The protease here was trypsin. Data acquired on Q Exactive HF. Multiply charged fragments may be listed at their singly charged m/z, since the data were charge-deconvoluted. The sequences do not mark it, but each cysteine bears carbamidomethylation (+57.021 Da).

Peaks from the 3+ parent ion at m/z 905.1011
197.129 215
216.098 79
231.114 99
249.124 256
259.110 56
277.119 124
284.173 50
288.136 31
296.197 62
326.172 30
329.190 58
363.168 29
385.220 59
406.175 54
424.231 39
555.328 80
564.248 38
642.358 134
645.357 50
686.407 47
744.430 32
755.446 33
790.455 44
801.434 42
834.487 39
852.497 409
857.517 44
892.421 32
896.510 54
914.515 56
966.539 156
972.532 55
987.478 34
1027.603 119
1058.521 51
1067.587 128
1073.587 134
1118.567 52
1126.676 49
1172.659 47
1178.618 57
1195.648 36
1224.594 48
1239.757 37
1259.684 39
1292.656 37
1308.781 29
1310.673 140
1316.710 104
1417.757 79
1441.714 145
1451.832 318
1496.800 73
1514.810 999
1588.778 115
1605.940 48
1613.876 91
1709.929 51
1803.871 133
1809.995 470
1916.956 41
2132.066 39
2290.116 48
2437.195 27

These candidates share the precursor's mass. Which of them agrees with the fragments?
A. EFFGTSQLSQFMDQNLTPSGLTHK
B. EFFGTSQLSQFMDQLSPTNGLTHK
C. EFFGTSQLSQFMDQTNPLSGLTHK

Which one? C, EFFGTSQLSQFMDQTNPLSGLTHK.

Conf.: secure, 99%
Labelled peaks:
249.12: a2
259.11: b2-18
277.12: b2
284.17: y2
363.17: int SQF
385.22: y3
406.18: b3-18
555.33: y5
564.25: b5-18
642.36: y6
755.45: y7
834.49: y8-18
852.50: y8
892.42: b8-18
966.54: y9
1067.59: y10
1178.62: y11-17
1195.65: y11
1292.66: y12-18
1310.67: y12
1441.71: y13
1588.78: y14
1803.87: y16
1916.96: y17
2132.07: y19
2290.12: y21
2437.20: y22